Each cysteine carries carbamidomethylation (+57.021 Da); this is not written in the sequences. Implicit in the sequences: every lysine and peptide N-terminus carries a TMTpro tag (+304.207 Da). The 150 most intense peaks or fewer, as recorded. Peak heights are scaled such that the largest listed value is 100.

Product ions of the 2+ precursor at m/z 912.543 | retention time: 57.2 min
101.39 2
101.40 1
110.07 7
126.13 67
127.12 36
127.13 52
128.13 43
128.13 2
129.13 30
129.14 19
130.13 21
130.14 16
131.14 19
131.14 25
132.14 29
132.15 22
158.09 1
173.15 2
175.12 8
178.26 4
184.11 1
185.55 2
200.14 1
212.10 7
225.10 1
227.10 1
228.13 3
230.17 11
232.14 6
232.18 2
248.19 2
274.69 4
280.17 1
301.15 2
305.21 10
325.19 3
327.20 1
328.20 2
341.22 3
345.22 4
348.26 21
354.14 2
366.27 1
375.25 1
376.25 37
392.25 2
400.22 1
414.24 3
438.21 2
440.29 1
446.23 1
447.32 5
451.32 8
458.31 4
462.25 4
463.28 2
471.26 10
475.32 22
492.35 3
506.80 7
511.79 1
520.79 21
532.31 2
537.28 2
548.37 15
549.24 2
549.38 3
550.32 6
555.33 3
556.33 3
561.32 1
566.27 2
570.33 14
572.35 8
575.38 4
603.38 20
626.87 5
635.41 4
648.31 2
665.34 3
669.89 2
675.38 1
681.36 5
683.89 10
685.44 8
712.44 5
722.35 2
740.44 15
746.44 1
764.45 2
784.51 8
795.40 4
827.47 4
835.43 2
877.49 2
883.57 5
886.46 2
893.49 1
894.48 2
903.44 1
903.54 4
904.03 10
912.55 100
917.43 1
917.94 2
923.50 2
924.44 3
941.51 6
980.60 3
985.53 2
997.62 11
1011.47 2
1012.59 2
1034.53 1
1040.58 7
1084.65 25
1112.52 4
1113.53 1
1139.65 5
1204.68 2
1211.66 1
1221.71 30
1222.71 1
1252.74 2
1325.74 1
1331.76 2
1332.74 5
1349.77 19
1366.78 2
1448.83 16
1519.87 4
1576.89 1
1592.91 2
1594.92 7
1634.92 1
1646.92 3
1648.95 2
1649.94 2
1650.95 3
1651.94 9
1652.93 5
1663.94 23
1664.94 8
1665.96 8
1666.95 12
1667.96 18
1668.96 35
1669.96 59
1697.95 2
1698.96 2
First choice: AVQHSNVVINLIGR
Confidence: near certain
Competing matches: none close
Bonds covered: 13 of 13
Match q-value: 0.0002
From protein: NADH dehydrogenase [ubiquinone] 1 alpha subcomplex subunit 9, mitochondrial (Ndufa9, Q9DC69)
Species: Mus musculus
Measured neutral mass: 1823.071 Da
Interpreted peaks:
110.07,imm H
126.13,reporter
127.12,reporter
127.13,reporter
128.13,reporter
128.13,reporter
129.13,reporter
129.14,reporter
130.13,reporter
130.14,reporter
131.14,reporter
131.14,reporter
132.14,reporter
132.15,reporter
158.09,y1-NH3+
175.12,y1+
200.14,int. VQ-CO
225.10,int. HS
228.13,int. VQ
232.14,y2+
301.15,int. SNV
305.21,tag ion
327.20,int. VIN
328.20,y3-NH3+
341.22,int. INL
345.22,y3+
348.26,a1+
376.25,b1+
400.22,int. SNVV
438.21,int. HSNV
440.29,int. VINL
447.32,a2+
458.31,y4+
475.32,b2+
511.79,b7-H2O++
520.79,b7++
555.33,y5-NH3+
561.32,b8-H2O++
570.33,b8++
572.35,y5+
575.38,a3+
603.38,b3+
626.87,b9++
675.38,y12++
683.89,b10++
685.44,y6+
712.44,a4+
740.44,b4+
784.51,y7+
827.47,b5+
883.57,y8+
903.54,p-H2O++
904.03,p-NH3++
912.55,p++
923.50,b6-H2O+
941.51,b6+
980.60,y9-NH3+
997.62,y9+
1012.59,a7+
1040.58,b7+
1084.65,y10+
1139.65,b8+
1204.68,y11-NH3+
1221.71,y11+
1222.71,y11+ isotope
1252.74,b9+
1331.76,y12-H2O+
1332.74,y12-NH3+
1349.77,y12+
1366.78,b10+
1448.83,y13+

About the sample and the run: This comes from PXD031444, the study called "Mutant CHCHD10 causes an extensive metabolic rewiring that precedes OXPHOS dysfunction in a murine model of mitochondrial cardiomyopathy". The sample originates from Mus musculus. The sample: material: heart. Digested with trypsin. Spectra from Orbitrap Fusion Lumos, fragmentation method HCD.